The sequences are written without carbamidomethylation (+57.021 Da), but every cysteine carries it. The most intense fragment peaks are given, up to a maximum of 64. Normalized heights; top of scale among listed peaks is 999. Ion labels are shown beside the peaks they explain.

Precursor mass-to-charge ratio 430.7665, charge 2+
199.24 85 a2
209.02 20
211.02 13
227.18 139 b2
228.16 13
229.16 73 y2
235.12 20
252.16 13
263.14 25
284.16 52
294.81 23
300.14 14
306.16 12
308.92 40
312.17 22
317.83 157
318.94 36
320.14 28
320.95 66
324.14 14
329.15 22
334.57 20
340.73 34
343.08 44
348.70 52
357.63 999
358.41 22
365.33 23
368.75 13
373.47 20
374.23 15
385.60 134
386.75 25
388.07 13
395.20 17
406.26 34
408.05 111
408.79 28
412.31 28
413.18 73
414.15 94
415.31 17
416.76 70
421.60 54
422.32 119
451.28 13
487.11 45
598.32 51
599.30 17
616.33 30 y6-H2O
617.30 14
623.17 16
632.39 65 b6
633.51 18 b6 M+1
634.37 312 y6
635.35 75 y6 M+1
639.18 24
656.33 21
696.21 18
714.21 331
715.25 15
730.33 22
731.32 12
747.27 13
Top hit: IIPPPNPL
Match confidence: 50%
Could also be: LLPPPNPI (50%)
Leucine and isoleucine cannot be told apart here.

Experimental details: The sample originates from Homo sapiens. The sample: method: Orbitrap Fusion Lumos, chymotrypsin digest, CID. The protease used was chymotrypsin. Fragmentation = CID. Fragment masses are of low resolution, good to about 0.5 m/z.